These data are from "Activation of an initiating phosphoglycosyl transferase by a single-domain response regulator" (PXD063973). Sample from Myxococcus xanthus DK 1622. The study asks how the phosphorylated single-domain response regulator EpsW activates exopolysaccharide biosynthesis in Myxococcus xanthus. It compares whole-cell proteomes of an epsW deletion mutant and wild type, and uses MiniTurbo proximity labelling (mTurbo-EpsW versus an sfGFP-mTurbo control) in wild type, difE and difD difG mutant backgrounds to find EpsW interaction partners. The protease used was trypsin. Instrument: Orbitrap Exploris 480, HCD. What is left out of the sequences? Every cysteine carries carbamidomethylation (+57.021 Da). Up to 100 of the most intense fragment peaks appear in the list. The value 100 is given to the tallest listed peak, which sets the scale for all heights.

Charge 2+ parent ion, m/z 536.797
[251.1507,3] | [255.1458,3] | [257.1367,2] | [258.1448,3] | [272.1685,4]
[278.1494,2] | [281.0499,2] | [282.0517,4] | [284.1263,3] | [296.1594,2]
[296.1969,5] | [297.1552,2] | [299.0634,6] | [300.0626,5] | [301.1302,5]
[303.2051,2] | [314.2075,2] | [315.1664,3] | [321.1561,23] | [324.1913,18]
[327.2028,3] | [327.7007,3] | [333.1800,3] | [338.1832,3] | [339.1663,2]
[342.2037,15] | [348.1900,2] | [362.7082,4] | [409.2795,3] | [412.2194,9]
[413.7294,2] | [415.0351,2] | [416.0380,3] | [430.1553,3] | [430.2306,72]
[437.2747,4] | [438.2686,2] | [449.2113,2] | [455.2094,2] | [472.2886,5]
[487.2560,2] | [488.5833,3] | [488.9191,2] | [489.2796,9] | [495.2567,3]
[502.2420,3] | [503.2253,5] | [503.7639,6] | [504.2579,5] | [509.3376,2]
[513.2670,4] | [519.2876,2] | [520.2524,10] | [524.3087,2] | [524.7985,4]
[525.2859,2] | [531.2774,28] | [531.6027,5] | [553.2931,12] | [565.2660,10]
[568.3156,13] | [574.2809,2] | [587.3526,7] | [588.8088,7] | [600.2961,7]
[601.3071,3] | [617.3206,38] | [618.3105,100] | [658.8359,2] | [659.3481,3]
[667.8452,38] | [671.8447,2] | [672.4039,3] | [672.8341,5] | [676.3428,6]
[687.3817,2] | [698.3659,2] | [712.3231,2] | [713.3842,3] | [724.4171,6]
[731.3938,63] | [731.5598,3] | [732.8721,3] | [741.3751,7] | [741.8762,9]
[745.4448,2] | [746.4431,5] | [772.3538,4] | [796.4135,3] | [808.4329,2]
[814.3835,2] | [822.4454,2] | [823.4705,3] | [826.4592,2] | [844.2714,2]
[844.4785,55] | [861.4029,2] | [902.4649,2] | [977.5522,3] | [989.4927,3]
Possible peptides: {"EVLLSTPEGK": 0.99}
Mods: none | Calculated monoisotopic mass: 1071.5812 Da | Protein: FAD-binding FR-type domain-containing protein (MXAN_5336, Q1D1I7) | Residues: 201-210 | Neutral mass: 1071.579 Da | Order not shown by the fragments: E1-V2, E8-K10
Peak annotations: 257.1367 = y5-H2O^2+; 284.1263 = int(PEG); 314.2075 = a3; 315.1664 = y3-H2O; 324.1913 = b3-H2O; 333.1800 = y3; 342.2037 = b3; 412.2194 = y4-H2O; 430.2306 = y4; 437.2747 = b4-H2O; 513.2670 = y5-H2O; 524.3087 = b5-H2O; 531.2774 = y5; 600.2961 = y6-H2O; 618.3105 = y6; 713.3842 = y7-H2O; 731.3938 = y7; 844.4785 = y8